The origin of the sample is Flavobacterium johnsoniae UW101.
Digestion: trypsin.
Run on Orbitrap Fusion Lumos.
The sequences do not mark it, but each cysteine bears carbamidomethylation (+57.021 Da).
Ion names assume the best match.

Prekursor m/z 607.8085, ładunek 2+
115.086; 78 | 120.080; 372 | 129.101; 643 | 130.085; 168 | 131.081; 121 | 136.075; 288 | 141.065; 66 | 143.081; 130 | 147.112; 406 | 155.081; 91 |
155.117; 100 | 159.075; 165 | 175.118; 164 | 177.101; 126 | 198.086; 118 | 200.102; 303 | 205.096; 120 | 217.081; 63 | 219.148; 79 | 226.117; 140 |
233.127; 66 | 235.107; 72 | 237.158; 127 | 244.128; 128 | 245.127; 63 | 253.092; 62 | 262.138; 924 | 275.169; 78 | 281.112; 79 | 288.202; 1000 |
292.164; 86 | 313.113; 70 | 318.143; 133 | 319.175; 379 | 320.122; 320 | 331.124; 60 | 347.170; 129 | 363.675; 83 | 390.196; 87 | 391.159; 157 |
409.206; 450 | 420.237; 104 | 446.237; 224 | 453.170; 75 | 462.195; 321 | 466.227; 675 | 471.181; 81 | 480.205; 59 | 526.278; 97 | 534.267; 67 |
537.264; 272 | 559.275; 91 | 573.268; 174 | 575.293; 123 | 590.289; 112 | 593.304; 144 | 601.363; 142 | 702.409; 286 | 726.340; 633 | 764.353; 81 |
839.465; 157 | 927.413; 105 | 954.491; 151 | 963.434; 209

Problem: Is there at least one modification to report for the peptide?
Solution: Yes, modified as follows: deamidation on N3.

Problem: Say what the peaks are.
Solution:
  175.118 y1
  288.202 y2
  601.363 y5
  702.409 y6
  839.465 y7
  420.237 y7^2+
  954.491 y8
  526.278 y9^2+
  927.413 b8
  233.127 a2
  136.075 imm(Y)

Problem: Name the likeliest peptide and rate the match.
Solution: {"YPN[Deamidated]HTVVDLR": "99%"}

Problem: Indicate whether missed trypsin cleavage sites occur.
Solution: Missed sites: 0.

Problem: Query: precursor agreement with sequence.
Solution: The m/z should be 607.8118 in theory, so the error is -5.5 ppm.